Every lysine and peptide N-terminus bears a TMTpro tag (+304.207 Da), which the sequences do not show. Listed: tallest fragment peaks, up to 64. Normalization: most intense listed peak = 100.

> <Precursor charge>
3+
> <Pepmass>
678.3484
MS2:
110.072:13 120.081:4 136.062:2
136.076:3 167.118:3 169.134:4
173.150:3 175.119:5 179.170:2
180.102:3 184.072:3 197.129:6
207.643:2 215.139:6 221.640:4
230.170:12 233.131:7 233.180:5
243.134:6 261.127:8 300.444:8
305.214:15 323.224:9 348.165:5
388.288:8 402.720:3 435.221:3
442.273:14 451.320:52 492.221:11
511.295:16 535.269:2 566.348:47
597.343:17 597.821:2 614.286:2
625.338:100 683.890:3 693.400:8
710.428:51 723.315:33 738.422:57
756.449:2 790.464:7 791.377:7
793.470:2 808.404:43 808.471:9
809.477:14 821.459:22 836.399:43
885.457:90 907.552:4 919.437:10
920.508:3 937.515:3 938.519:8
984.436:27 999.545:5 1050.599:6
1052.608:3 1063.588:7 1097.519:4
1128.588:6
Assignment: HS[Phospho]NLM[Oxidation]LEELDK (0.99)
Mods: phosphorylation on S2 and oxidation on M5
Theoretical neutral mass: 2032.0197 Da
Mass error: +1.8 ppm
Matched intensity: 67%
Bond coverage: 8 of 10
Neutral mass: 2032.023 Da
Peak identities:
451.32 y1
566.35 y2
808.47 y4
937.52 y5
1050.60 y6
442.27 b1
221.64 b1^2+
723.32 b3
836.40 b4
492.22 b5^2+
790.46 y4-H2O
511.30 b2-H3PO4
625.34 b3-H3PO4
738.42 b4-H3PO4
885.46 b5-H3PO4
919.44 b5-CH4SO
808.40 a4
215.14 internal LE-CO
233.13 internal LM[Oxidation]-CO
243.13 internal LE
261.13 internal LM[Oxidation]
110.07 imm. H
305.21 whole tag

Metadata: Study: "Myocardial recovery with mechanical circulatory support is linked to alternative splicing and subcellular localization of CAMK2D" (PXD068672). Organism of origin: Homo sapiens. SP3 digestion with Lys-C/trypsin, serial TiO2 then Fe-NTA phosphopeptide enrichment, TMTpro labelling, high-pH reversed-phase fractionation into 12 fractions, nanoLC C18 on Q Exactive HF-X, MS2 by HCD. Sample conditions: material: left ventricular myocardium. The enzyme used for digestion was trypsin. Measurements were performed with Q Exactive HF-X as the instrument. The software merged each recognised isotope cluster into one peak at charge 1.